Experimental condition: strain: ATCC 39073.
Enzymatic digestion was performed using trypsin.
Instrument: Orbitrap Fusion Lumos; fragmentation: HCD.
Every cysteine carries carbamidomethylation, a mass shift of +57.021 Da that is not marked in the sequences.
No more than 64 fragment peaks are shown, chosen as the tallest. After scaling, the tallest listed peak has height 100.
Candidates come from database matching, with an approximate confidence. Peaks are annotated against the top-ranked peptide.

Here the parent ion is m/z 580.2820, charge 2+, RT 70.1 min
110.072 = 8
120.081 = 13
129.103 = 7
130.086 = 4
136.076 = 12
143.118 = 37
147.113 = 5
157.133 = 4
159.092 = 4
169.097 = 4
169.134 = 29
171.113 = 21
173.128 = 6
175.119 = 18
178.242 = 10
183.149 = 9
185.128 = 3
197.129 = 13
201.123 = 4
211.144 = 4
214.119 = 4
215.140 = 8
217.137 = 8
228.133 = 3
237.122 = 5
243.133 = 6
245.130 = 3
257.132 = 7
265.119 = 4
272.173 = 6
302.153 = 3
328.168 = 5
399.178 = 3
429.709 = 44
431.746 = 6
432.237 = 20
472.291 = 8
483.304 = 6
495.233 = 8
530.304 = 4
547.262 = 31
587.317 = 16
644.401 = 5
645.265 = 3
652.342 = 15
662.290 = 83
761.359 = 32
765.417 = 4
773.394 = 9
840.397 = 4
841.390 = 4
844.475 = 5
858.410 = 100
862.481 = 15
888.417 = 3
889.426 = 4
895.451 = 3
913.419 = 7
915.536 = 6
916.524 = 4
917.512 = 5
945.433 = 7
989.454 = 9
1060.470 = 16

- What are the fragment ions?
  143.118 [a2] | 159.092 [W immonium] | 169.134 [internal PV-28] | 171.113 [b2] | 175.119 [y1] | 197.129 [internal PV] | 217.137 [internal IM-28] | 245.130 [internal IM] | 302.153 [b3] | 328.168 [internal MPV] | 429.709 [y7(2+)] | 432.237 [y3] | 495.233 [y8(2+)] | 547.262 [y4] | 645.265 [y5-17] | 662.290 [y5] | 761.359 [y6] | 840.397 [y7-18] | 841.390 [y7-17] | 858.410 [y7] | 989.454 [y8]

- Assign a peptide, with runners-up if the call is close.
  GIMPVN(+0.98)DAWR [confident]

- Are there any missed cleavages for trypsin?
  None.